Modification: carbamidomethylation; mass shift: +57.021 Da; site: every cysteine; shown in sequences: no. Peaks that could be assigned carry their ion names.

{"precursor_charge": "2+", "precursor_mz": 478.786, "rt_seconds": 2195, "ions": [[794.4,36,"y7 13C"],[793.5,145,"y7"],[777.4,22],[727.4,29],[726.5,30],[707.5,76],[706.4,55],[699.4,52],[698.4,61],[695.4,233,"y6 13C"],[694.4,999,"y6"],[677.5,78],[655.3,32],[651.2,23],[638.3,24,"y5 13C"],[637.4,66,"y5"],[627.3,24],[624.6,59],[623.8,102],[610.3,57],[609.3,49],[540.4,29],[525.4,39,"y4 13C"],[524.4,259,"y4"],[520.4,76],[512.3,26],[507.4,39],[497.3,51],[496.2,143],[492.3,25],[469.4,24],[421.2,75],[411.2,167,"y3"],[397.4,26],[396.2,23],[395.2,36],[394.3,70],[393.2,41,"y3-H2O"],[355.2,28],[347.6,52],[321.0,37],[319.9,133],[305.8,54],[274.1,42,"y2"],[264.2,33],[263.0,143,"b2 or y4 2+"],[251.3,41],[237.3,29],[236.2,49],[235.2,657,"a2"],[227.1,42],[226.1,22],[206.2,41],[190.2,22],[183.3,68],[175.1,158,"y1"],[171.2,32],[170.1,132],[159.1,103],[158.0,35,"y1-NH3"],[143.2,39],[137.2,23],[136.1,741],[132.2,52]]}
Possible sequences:
1. YVGILHVR 0.99
Modified residues: none; Chemical formula: C45H73N13O10; Calculated mass: 955.5603 Da; Matched intensity: 49%; Neutral mass: 955.557 Da; Cleavage: one end was not made by the enzyme; Stretches of unproven order: none

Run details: Origin (species): Homo sapiens. enzyme=trypsin. Instrument used: Q Exactive HF. Fragmentation used: HCD. MS2 resolution: low (0.5 m/z tolerance).